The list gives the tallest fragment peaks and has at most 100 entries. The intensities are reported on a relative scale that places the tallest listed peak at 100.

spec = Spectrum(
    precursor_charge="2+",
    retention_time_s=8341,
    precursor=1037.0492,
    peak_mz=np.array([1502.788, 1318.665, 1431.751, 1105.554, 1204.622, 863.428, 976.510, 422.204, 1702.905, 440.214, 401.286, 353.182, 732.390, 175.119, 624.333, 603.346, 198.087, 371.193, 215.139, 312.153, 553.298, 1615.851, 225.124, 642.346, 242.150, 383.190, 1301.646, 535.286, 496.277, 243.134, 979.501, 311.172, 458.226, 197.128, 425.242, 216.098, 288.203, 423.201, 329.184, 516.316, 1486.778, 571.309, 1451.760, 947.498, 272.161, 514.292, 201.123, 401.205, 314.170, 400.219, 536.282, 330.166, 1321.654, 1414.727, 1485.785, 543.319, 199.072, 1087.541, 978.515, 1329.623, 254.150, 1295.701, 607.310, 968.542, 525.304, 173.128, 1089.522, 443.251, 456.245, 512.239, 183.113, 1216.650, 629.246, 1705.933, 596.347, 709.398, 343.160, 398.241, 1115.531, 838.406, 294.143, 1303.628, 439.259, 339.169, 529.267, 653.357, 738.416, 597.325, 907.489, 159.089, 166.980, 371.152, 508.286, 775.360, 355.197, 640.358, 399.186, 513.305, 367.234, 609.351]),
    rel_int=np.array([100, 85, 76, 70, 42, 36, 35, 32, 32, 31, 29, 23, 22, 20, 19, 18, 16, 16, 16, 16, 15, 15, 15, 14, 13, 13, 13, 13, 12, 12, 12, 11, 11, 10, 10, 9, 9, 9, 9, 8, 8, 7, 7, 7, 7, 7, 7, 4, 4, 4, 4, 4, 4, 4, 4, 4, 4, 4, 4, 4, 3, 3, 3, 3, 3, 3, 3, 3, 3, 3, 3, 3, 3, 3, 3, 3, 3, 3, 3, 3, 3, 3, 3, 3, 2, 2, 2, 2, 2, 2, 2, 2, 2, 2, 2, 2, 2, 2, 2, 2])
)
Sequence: ELQSLALNVELMESDILR
Match probability: 0.99
Modified residues: none; Precursor error: +0.7 ppm; Bond coverage: 16 of 17; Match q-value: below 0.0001; Order not shown by the fragments: E1-L2
Peak labels: 1502.788 y13; 1318.665 y11; 1431.751 y12; 1105.554 y9; 1204.622 y10; 863.428 y7; 976.510 y8; 1702.905 y15; 440.214 b4-18; 401.286 y3; 353.182 b3-18; 732.390 y6; 175.119 y1; 624.333 b6-18; 603.346 y5; 198.087 QS-18 internal; 371.193 b3; 215.139 a2; 553.298 b5-18; 225.124 b2-18; 642.346 b6; 242.150 LQ internal; 1301.646 y11-17; 243.134 b2; 311.172 LQS-18 internal; 458.226 b4; 216.098 QS internal; 288.203 y2; 329.184 LQS internal; 516.316 y4; 571.309 b5; 272.161 SLA internal; 201.123 SL internal; 400.219 QSLA internal; 1414.727 y12-17; 1087.541 y9-18; 254.150 SLA-18 internal; 968.542 b9; 173.128 SL-28 internal; 456.245 LNVE internal; 183.113 SL-18 internal; 343.160 NVE internal; 398.241 ALNV internal

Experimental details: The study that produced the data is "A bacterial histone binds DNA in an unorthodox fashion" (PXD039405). Sample conditions: organism: Bdellovibrio bacteriovorus; material: cells; extract: whole cell extract; method: Q Exactive, HCD, 120 min gradient. Digestion: trypsin. Fragmentation: HCD.